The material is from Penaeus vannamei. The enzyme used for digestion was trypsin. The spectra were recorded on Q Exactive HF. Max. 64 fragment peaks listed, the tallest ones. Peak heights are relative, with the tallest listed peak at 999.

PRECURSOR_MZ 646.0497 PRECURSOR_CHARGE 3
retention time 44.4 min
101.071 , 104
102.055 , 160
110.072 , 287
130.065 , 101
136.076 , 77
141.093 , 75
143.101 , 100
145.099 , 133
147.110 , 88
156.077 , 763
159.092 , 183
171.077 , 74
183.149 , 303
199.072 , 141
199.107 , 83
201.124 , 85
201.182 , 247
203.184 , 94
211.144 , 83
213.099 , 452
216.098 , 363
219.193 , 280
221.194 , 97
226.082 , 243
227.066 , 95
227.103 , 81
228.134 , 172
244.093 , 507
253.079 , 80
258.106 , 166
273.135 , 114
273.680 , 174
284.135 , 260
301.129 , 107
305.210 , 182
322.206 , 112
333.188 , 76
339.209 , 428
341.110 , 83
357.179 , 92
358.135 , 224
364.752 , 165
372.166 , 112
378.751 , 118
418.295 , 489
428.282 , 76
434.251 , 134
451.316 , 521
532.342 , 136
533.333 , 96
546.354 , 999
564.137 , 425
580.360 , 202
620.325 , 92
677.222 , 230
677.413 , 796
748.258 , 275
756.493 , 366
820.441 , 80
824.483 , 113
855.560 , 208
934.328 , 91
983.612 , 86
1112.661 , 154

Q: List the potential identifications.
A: (+304.21)-IQPIVQEFPEK(+304.21), 0.99

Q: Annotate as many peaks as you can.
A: 451.32: y1 +K(+304.21) | 580.36: y2 +E | 677.41: y3 +P | 339.21: y3^2+ | 824.48: y4 +F | 418.30: b1 +(+304.21)-I | 546.35: b2 +Q | 756.49: b4 +PI | 855.56: b5 +V | 983.61: b6 +Q | 1112.66: b7 +E | 357.18: int VQE | 101.07: immonium Q | 102.06: immonium E | 305.21: intact tag

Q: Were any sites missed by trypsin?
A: Zero.